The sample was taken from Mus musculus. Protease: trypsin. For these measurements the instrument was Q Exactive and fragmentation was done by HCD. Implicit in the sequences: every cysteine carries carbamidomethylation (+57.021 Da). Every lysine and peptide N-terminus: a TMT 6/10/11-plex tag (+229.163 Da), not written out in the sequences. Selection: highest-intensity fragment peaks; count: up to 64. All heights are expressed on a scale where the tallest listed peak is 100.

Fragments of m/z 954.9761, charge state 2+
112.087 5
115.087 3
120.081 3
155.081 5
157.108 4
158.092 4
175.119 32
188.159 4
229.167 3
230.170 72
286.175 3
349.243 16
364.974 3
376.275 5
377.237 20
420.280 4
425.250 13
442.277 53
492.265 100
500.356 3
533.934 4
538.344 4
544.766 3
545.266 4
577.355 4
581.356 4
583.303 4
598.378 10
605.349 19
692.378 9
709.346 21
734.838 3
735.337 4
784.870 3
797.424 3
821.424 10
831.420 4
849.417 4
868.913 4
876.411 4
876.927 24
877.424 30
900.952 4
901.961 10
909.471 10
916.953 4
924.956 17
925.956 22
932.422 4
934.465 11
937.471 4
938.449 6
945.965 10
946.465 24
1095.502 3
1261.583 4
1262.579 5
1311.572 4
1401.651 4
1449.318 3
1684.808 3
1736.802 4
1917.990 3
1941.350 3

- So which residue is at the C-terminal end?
  Arginine, written R.

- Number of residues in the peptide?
  It contains 14 residues.

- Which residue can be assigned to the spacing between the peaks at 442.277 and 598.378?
  Subtraction gives 156.101, which matches the residue mass of arginine (R) (156.101).

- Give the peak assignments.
  175.119: y1 +R, 442.277: y4 +PGL, 598.378: y5 +R, 544.766: y9^2, 709.346: y12^2 +LSE, 377.237: b1 +F, 492.265: b2 +D, 605.349: b3 +L, 692.378: b4 +S, 821.424: b5 +E, 1095.502: b7 +NC, 1311.572: b9 +SE, 157.108: y1-H2O, 158.092: y1-NH3, 425.250: y4-NH3, 581.356: y5-NH3, 797.424: y7-NH3, 349.243: a1, 577.355: a3, 945.965: precursor-H2O^2, 946.465: precursor-NH3^2, 155.081: int. PG, 112.087: imm. R-NH3, 120.081: imm. F, 230.170: intact tag, 545.266: y9^2 13C

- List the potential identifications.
  FDLSENCSERPGLR (confidence 0.99)

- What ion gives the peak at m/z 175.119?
  The signal at m/z 175.119 is annotated y1: the last residue (R), charge 1+.

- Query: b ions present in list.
  b1, b2, b3, b4, b5, b7 and b9.

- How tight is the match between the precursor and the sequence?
  Error +0.7 ppm vs. calculated m/z 954.9754.